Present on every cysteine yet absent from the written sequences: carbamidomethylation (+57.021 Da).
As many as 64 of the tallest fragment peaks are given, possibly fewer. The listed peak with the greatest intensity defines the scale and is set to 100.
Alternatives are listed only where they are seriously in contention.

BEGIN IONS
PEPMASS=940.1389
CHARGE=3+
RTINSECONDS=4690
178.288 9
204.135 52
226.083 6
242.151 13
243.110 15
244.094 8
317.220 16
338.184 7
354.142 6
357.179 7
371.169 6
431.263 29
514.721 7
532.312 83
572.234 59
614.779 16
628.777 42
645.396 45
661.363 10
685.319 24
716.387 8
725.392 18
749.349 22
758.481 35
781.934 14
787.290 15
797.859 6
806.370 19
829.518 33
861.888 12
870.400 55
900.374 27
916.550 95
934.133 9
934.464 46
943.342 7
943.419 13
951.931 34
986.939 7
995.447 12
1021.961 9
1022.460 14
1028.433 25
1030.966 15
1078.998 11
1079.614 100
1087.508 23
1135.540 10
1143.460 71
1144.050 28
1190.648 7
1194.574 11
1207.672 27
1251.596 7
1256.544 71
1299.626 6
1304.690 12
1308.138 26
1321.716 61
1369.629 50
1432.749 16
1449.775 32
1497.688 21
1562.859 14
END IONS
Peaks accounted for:
  204.14 y(2)+ +GK
  317.22 y(3)+ +I
  431.26 y(4)+ +N
  532.31 y(5)+ +T
  645.40 y(6)+ +I
  758.48 y(7)+ +L
  829.52 y(8)+ +A
  916.55 y(9)+ +S
  1079.61 y(10)+ +Y
  1207.67 y(11)+ +Q
  1321.72 y(12)+ +N
  661.36 y(12)++
  1449.78 y(13)+ +Q
  725.39 y(13)++
  1562.86 y(14)+ +L
  781.93 y(14)++
  338.18 b(3)+ +TVH
  787.29 b(6)+ +CCE
  900.37 b(7)+ +L
  1028.43 b(8)+ +Q
  514.72 b(8)++
  1143.46 b(9)+ +D
  572.23 b(9)++
  1256.54 b(10)+ +I
  628.78 b(10)++
  1369.63 b(11)+ +L
  685.32 b(11)++
  1497.69 b(12)+ +Q
  749.35 b(12)++
  806.37 b(13)++ +N
  870.40 b(14)++ +Q
  951.93 b(15)++ +Y
  995.45 b(16)++ +S
  1030.97 b(17)++ +A
  1087.51 b(18)++ +L
  1144.05 b(19)++ +I
  1194.57 b(20)++ +T
  1251.60 b(21)++ +N
  1308.14 b(22)++ +I
  1190.65 y(11)-NH3+
  1304.69 y(12)-NH3+
  1432.75 y(13)-NH3+
  716.39 y(13)-H2O++
  797.86 b(13)-NH3++
  861.89 b(14)-NH3++
  943.42 b(15)-NH3++
  986.94 b(16)-NH3++
  1021.96 b(17)-H2O++
  1022.46 b(17)-NH3++
  1079.00 b(18)-NH3++
  1135.54 b(19)-NH3++
  1299.63 b(22)-NH3++
  934.13 precursor-H2O+++
  934.46 precursor-NH3+++
  242.15 int(LQ)
  243.11 int(QN)
  244.09 int(QD)
  357.18 int(LQD)
  371.17 int(QNQ)
Proposed peptides:
1. TVHCCELQDILQNQYSALITNIGK (prob. 99%)
Molecular formula: C120H196N34O40S2 | Calculated monoisotopic mass: 2817.3789 Da | Error: +5.6 ppm | Intensity explained: 97% | Bonds covered: 18 of 23 | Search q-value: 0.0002 | Neutral mass: 2817.395 Da | Order not shown by the fragments: T1-H3, C4-E6, G23-K24

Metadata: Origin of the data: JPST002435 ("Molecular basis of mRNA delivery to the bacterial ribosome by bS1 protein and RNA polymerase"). The specimen is from Escherichia coli. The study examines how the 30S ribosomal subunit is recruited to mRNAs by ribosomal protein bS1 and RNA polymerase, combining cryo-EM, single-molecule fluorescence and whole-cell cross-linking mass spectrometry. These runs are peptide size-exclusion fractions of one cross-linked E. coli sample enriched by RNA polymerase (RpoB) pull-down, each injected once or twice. Conditions of this sample: fraction: peptide SEC fraction 7. The peptides come from proteins digested with trypsin. Instrument: Orbitrap Fusion Lumos, HCD.